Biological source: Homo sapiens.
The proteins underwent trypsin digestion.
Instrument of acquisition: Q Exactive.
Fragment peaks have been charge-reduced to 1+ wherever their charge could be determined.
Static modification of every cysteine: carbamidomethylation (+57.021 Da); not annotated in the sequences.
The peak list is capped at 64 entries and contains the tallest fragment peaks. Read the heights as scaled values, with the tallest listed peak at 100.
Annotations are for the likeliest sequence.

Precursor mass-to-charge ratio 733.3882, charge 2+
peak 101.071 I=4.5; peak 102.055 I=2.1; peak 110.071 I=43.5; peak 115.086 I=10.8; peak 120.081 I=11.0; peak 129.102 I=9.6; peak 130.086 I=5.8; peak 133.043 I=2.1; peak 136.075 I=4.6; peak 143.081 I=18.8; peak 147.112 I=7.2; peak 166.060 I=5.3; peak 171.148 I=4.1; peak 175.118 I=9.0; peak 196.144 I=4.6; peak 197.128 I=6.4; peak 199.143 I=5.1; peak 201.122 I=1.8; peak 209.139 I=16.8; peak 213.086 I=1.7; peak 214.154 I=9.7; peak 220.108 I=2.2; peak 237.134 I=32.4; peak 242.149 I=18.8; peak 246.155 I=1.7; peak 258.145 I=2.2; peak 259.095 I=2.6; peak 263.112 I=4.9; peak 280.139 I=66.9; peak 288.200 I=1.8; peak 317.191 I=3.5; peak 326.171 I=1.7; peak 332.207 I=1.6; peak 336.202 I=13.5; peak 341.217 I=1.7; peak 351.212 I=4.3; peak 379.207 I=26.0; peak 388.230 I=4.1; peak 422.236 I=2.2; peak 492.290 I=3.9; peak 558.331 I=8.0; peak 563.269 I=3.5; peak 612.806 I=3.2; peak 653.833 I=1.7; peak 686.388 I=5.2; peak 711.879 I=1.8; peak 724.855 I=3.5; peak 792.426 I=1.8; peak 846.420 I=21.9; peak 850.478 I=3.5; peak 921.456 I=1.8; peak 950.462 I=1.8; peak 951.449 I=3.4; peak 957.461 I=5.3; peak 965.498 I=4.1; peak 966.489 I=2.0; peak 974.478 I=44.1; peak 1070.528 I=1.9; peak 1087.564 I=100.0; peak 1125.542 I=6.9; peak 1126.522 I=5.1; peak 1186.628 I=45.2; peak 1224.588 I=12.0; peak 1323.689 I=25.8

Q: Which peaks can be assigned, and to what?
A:
- 175.118: y1
- 246.155: y2
- 317.191: y3
- 388.230: y4
- 558.331: y6
- 686.388: y7
- 846.420: y8
- 974.478: y9
- 1087.564: y10
- 1186.628: y11
- 1323.689: y12
- 143.081: b1
- 280.139: b2
- 379.207: b3
- 492.290: b4
- 957.461: y9-NH3
- 1070.528: y10-NH3
- 653.833: y12-NH3^2
- 115.086: a1
- 351.212: a3
- 209.139: int. HV-CO
- 214.154: int. IQ-CO
- 237.134: int. HV
- 242.149: int. IQ
- 341.217: int. VIQ
- 101.071: imm. Q
- 110.071: imm. H
- 133.043: imm. C(cam)

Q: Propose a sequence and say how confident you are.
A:
1. (+43.01)-VHVIQCQGLAAAR 90%

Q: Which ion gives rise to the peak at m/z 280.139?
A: The ion observed at m/z 280.139 is b2. It represents the first 2 residues (VH), charge 1+.

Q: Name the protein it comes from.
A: Synaptotagmin-like protein 1 (SYTL1, Q8IYJ3), residues 285 to 297.